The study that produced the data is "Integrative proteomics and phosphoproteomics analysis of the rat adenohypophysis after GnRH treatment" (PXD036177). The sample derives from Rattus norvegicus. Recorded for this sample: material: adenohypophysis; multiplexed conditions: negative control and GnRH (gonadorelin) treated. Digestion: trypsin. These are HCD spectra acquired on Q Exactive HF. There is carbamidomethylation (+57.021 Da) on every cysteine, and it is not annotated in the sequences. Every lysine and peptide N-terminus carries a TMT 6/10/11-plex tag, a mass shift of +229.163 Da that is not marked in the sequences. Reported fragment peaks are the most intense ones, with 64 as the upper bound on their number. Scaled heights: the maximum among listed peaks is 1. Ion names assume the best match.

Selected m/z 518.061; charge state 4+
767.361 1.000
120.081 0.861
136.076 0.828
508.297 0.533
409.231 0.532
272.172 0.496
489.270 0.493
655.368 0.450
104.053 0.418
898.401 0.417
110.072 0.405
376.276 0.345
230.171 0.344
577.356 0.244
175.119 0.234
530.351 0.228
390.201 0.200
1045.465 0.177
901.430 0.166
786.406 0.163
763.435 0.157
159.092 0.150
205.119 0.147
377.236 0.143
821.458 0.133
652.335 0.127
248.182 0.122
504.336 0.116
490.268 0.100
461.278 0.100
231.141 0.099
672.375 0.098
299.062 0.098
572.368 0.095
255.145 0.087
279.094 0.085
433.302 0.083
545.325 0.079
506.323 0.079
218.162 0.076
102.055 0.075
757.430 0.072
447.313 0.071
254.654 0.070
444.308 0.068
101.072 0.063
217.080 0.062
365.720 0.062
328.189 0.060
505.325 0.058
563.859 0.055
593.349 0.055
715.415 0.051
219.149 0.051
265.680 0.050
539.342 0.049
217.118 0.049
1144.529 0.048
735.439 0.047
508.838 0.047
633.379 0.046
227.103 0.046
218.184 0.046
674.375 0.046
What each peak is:
376.276,y1 +K
433.302,y2 +G
530.351,y3 +P
265.680,y3(2+)
444.308,y4(2+) +K
572.368,y6(2+) +QQ
506.323,b2 +YI
577.356,b3 +A
763.435,b4 +W
563.859,y6-NH3(2+)
735.439,a4
101.072,imm. Q
136.076,imm. Y
159.092,imm. W
230.171,whole tag
Candidate: YIAWYQQKPGK, 0.50; or YLAWYQQKPGK, 0.50
Precursor neutral mass: 2068.215 Da